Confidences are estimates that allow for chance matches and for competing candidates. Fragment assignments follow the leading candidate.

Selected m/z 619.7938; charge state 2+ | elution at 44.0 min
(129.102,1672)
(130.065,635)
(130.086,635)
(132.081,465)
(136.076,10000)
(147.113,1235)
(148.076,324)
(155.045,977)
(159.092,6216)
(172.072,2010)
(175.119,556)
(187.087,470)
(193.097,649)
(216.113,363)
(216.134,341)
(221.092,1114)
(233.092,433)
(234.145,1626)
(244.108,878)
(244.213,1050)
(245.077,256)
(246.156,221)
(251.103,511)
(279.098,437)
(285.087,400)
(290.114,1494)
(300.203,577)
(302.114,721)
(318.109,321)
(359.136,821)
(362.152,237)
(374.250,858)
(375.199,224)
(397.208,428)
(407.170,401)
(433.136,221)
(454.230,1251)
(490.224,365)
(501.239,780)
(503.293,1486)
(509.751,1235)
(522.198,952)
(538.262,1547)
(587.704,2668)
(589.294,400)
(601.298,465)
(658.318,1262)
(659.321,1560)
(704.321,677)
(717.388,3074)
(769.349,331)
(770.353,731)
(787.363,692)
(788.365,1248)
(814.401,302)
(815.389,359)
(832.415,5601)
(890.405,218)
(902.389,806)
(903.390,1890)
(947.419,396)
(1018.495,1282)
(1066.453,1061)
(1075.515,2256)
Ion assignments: 136.08 -> immonium Y, 159.09 -> immonium W, 832.42 -> y7, 717.39 -> y6, 1075.52 -> y9, 129.10 -> y1-H2O, 538.26 -> y9^2, 503.29 -> y4, 1018.50 -> y8, 147.11 -> y1, 509.75 -> y8^2, 221.09 -> b2, 522.20 -> b4, 244.11 -> internal-GW, 374.25 -> y3, 359.14 -> internal-GWD, 501.24 -> y8-NH3^2, 302.11 -> internal-WD, 193.10 -> a2, 130.09 -> y1-NH3, 601.30 -> y5-NH3, 407.17 -> b3, 216.11 -> internal-GW-CO, 815.39 -> y7-NH3, 814.40 -> y7-H2O, 245.08 -> internal-DE
Possible identities:
1. YGWDVDEARK	0.99
Chemical formula: C55H79N15O18 | Precursor mass error: +0.2 ppm | Matched intensity: 60% | Backbone bonds with an ion: 7 of 9 | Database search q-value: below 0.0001 | Neutral mass: 1237.573 Da | Order taken from the database: V5-D6, A8-R9
Probable co-eluting peptide: GNYDEGFGYSK, 2+, precursor 618.76. Ions: 172.07 -> b2, 234.15 -> y2, 397.21 -> y3, 454.23 -> y4, 658.32 -> y6, 787.36 -> y7, 902.39 -> y8

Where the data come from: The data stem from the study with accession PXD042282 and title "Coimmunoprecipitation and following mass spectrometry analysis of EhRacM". Material from Entamoeba histolytica HM-1:IMSS was analysed. Recorded for this sample: strain: HM-1:IMSS; material: trophozoites; genotype: HA-EhRacM overexpression; treatment: DSP crosslinking; medium: BIS medium; extract: anti-HA co-immunoprecipitation eluate. Proteins were cut into peptides with trypsin. Run on Orbitrap Fusion Lumos.